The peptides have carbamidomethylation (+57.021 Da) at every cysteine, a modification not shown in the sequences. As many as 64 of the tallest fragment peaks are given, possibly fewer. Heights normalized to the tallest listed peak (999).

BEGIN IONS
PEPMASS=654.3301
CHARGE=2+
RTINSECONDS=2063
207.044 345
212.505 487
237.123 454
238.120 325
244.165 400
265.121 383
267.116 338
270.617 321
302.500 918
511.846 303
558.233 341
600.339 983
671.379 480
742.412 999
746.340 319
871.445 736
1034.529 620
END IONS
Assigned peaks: 244.165 y2 +PK, 600.339 y6, 671.379 y7 +A, 742.412 y8 +A, 871.445 y9 +E, 1034.529 y10 +Y, 237.123 int TY-CO, 265.121 int TY
Top candidate: ATTYEAAPTSAPK
P(correct): 0.99
Lower-ranked matches: none
Modified residues: none | Molecular formula: C57H90N14O21 | Explained intensity: 58% | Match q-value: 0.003 | From protein: Netrin receptor DCC (DCC, P43146) | Specificity: one end was not made by the enzyme | Order taken from the database: A1-T3, P8-A11, P12-K13

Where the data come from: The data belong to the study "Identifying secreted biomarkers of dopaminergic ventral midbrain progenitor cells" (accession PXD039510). Sampled organism(s): Homo sapiens. Secreted proteins from human embryonic stem cell-derived caudal (dopaminergic) and rostral ventral midbrain progenitor cultures were compared by shotgun proteomics to find supernatant biomarkers for quality control of cell therapy products for Parkinson's disease. The two variants differ only by FGF8b addition at day 9 for the caudal condition; global supernatant and extracellular-vesicle enriched fractions were analysed. Day 17 low-protein (0.2% N2) culture supernatant: urea denaturation, DTT/IAA, ethanol precipitation, trypsin digestion, iRT peptides; vesicles enriched by ultracentrifugation. Label-free DDA/DIA on Q Exactive HF-X. Experimental condition: method: label-free LC-MS/MS, Q Exactive HF-X. Protein digestion was performed with trypsin. MS/MS fragmentation: HCD.